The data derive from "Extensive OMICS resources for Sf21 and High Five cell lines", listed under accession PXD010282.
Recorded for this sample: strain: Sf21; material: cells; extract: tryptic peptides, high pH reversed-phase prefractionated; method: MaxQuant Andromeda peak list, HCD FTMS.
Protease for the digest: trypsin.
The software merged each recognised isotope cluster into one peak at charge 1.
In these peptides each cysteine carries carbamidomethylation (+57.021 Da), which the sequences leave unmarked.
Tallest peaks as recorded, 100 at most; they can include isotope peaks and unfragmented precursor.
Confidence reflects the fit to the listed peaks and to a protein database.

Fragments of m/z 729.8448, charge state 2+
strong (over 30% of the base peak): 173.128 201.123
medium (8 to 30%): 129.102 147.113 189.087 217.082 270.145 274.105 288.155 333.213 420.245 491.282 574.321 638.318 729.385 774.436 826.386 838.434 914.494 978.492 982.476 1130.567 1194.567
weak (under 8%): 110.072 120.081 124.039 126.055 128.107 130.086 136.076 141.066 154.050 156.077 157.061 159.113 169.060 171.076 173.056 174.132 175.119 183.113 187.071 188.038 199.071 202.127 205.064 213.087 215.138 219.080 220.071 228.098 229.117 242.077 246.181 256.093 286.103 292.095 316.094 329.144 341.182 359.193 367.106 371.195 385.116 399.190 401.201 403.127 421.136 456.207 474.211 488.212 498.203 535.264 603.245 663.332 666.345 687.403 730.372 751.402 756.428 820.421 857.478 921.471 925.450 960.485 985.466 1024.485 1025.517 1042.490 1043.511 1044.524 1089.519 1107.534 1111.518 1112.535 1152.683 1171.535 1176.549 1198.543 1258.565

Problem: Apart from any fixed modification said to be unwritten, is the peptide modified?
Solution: Yes, the peptide bears oxidation on M6 and oxidation on M9.

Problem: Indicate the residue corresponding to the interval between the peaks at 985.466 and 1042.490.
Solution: Difference 57.024, in line with glycine (G) (residue mass 57.021).

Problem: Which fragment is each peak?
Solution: a2 = 173.128, b2 = 201.123, y10-64 = 978.492, y8 = 838.434, SE internal = 217.082, y1 = 147.113, SE-28 internal = 189.087, y8-64 = 774.436, y5 = 491.282, SEG internal = 274.105, y12-64 = 1194.567, y6 = 638.318, b3-18 = 270.145, y4 = 420.245, b3 = 288.155, y3 = 333.213, y6-64 = 574.321, y1-18 = 129.102, y7 = 751.402, y1-17 = 130.086, y10 = 1042.490, a2+i = 174.132, y11-64 = 1107.534, SE-18 internal = 199.071, y7-64 = 687.403, y9-64 = 921.471, y2 = 246.181, y12 = 1258.565, GM(+15.99) internal = 205.064, b4-18 = 399.190, y8-18 = 820.421, y9 = 985.466, SEG-18 internal = 256.093, b2+i = 202.127, SEGM(+15.99) internal = 421.136, y11 = 1171.535, GM(+15.99)S internal = 292.095, b6-18 = 603.245, EG internal = 187.071, b2-18 = 183.113, b5-18 = 456.207, y10-18 = 1024.485, M(+15.99)A internal = 219.080, EG-18 internal = 169.060

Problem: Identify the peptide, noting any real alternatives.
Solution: SLSEGM(+15.99)SLM(+15.99)ASSVK (almost certain, 99%)

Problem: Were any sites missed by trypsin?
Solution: Missed cleavages: none.

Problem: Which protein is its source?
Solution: Talin-1 (LOC118280010, A0A9R0F135, Spodoptera frugiperda), residues 1419 to 1432; it is shared, with other genes numbering 1.

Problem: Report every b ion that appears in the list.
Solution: b2 and b3.

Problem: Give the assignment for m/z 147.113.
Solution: m/z 147.113 corresponds to y1, i.e. the last residue (K), charge 1+.